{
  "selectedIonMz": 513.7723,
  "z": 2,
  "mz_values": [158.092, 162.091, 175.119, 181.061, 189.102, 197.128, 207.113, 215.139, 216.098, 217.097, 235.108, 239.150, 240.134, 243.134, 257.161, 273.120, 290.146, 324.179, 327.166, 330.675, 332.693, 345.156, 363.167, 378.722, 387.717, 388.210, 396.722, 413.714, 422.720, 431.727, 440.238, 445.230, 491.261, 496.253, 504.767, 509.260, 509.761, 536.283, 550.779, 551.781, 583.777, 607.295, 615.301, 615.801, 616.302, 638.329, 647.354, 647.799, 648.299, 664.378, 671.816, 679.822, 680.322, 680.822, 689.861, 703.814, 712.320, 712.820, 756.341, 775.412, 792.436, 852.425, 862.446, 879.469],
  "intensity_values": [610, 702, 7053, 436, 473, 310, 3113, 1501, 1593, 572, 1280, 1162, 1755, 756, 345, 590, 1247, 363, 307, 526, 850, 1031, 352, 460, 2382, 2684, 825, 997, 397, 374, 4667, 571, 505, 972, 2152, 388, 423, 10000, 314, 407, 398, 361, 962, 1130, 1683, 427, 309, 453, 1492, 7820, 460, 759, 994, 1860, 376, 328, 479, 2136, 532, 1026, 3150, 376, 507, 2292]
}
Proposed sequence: FSQKFVDR, confident
Formula: C47H71N13O13; Theoretical neutral mass: 1025.5294 Da; Mass error: +0.6 ppm
Fragment assignments:
- y1-NH3, 158.092
- y1, 175.119
- a2, 207.113
- int. SQ, 216.098
- b2-H2O, 217.097
- b2, 235.108
- int. QK, 257.161
- y2-NH3, 273.120
- y2, 290.146
- y5-NH3²⁺, 324.179
- y5²⁺, 332.693
- b3-H2O, 345.156
- b3, 363.167
- y6-H2O²⁺, 387.717
- y6-NH3²⁺, 388.210
- y6²⁺, 396.722
- y7-NH3²⁺, 431.727
- y7²⁺, 440.238
- b4, 491.261
- p-H2O²⁺, 504.767
- y4, 536.283
- b5, 638.329
- y5-NH3, 647.354
- y5, 664.378
- y6-NH3, 775.412
- y6, 792.436
- b7, 852.425
- y7-NH3, 862.446
- y7, 879.469

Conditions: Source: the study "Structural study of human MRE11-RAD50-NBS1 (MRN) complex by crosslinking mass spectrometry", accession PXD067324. The biological source of the sample is Homo sapiens. Recorded for this sample: material: purified recombinant MRN complex with ATM and DNA; strain: Expi293F (expression host); treatment: BS3 crosslinking with 80 bp dsDNA, ATP and ATM; extract: in-gel trypsin digest. enzyme=trypsin. Instrument for these spectra: Orbitrap Exploris 480. Fragments with a clear isotope pattern were recalculated as singly charged ions.